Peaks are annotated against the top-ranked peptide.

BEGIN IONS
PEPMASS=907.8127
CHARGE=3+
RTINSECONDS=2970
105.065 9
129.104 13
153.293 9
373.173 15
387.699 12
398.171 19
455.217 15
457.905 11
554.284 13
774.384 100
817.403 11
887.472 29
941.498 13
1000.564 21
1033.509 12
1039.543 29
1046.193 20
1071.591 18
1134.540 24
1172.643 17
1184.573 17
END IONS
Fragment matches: 373.17 (b(4)); 387.70 (y(6)^2); 398.17 (int. PGQD); 455.22 (int. DLPE); 554.28 (int. PELDV); 774.38 (y(6)); 887.47 (y(7)); 1000.56 (y(8)); 1039.54 (b(10)); 1071.59 (y(9)); 1172.64 (y(10))
Suggested sequence: TGVDLPELDVPGQDLTALLPEEMLR 90%
Elemental formula: C119H197N29O41S | Matched intensity: 67% | Bond coverage: 7 of 24 | Species: Acididesulfobacillus acetoxydans | Neutral mass: 2720.416 Da | Order taken from the database: T1-D4, L5-V10, P11-L15, P20-R25

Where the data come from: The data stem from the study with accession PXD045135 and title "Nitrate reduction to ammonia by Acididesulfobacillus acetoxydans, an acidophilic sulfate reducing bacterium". The sample comes from Acididesulfobacillus acetoxydans. Recorded for this sample: strain: DSM 29876; material: cells; medium: anoxic basal medium with glycerol and yeast extract; time: mid-exponential phase; treatment: nitrate as electron acceptor (20 mM nitrate). Protein cleavage by trypsin. The measurements used Orbitrap Exploris 480 as the mass spectrometer and HCD for fragmentation.